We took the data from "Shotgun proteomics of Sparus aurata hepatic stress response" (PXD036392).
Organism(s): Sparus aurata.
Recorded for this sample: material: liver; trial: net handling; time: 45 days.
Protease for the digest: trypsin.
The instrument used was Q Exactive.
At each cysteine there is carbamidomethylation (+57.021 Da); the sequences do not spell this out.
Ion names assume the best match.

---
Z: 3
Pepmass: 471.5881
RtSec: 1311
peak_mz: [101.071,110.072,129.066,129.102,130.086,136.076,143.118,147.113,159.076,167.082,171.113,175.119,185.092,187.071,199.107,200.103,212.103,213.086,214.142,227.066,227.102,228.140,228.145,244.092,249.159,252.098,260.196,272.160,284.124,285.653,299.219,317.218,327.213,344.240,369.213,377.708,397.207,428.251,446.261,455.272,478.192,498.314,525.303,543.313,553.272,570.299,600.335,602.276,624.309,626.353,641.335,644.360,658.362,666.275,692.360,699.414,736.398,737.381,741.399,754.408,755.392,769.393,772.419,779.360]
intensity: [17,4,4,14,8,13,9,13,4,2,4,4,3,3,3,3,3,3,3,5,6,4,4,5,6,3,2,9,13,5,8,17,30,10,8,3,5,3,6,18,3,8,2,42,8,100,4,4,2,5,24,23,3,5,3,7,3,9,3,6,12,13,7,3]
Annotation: 147.11 -> y1 +K | 260.20 -> y2 +L | 317.22 -> y3 +G | 446.26 -> y4 +E | 543.31 -> y5 +P | 272.16 -> y5++ | 644.36 -> y6 +T | 772.42 -> y7 +Q | 228.15 -> b2 +RA | 327.21 -> b3 +V | 455.27 -> b4 +Q | 228.14 -> b4++ | 570.30 -> b5 +D | 285.65 -> b5++ | 641.34 -> b6 +A | 769.39 -> b7 +Q | 129.10 -> y1-H2O | 130.09 -> y1-NH3 | 428.25 -> y4-H2O | 525.30 -> y5-H2O | 626.35 -> y6-H2O | 754.41 -> y7-H2O | 755.39 -> y7-NH3 | 377.71 -> y7-H2O++ | 553.27 -> b5-NH3 | 624.31 -> b6-NH3 | 299.22 -> a3 | 741.40 -> a7 | 143.12 -> internal AV-CO | 159.08 -> internal DA-CO | 171.11 -> internal AV | 187.07 -> internal DA | 199.11 -> internal TP | 200.10 -> internal AQ | 227.10 -> internal PE | 244.09 -> internal QD | 284.12 -> internal PEG | 397.21 -> internal PEGL | 101.07 -> Q immonium
ID: RAVQDAQTPEGLK
Confidence in the match: 99%
Error: +0.4 ppm | Intensity explained: 79% | Cleavages seen: 11 of 12 | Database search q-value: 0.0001 | Source protein: IQ motif containing GTPase activating protein 2 (IQGAP2, A0A671TM12) | Position in protein: 1431-1443 | Observed mass: 1411.742 Da | Residues the ladder does not order: R1-A2